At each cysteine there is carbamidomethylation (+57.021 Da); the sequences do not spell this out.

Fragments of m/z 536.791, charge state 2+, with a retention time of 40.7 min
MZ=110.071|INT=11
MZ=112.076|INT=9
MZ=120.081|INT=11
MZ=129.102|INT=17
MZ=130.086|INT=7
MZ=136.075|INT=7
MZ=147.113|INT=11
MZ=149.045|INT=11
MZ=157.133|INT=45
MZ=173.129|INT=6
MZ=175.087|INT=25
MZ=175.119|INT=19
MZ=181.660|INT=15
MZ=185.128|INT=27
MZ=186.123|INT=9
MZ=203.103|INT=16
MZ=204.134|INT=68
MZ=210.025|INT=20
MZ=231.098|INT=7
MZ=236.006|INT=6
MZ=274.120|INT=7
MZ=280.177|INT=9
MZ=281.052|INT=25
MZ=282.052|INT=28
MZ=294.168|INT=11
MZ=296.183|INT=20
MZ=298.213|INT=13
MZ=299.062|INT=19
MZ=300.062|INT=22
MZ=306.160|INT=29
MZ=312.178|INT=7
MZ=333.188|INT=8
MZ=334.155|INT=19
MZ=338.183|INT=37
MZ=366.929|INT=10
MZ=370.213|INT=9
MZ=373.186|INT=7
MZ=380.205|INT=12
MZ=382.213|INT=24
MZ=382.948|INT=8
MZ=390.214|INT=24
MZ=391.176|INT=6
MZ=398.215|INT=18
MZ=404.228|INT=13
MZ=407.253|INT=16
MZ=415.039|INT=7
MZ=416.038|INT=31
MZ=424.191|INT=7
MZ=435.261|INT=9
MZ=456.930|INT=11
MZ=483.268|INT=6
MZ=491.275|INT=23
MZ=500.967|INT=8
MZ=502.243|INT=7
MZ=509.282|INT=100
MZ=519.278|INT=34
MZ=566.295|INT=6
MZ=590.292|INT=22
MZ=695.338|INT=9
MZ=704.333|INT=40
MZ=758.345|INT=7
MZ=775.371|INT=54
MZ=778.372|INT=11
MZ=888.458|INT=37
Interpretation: ALLANGEAGTR, secure, 99%
Share of listed intensity explained: 24%; Bonds covered: 7 of 10; Protein: Probable 5-oxoprolinase OplA (5-oxo-L-prolinase) (Pyroglutamase) (5-OPASE) (oplA, P95223); Location: 51-61; Species: Mycobacterium tuberculosis
What each peak is: 157.13 -> a2+; 175.12 -> y1+; 185.13 -> b2+; 298.21 -> b3+; 333.19 -> y3+; 404.23 -> y4+; 590.29 -> y6+; 704.33 -> y7+; 758.35 -> y8-NH3+; 775.37 -> y8+; 888.46 -> y9+

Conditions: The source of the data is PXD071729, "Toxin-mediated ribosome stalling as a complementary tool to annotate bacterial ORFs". Species sampled: Mycobacterium tuberculosis H37Rv. The proteins had been digested by trypsin. Instrument used: Orbitrap Eclipse.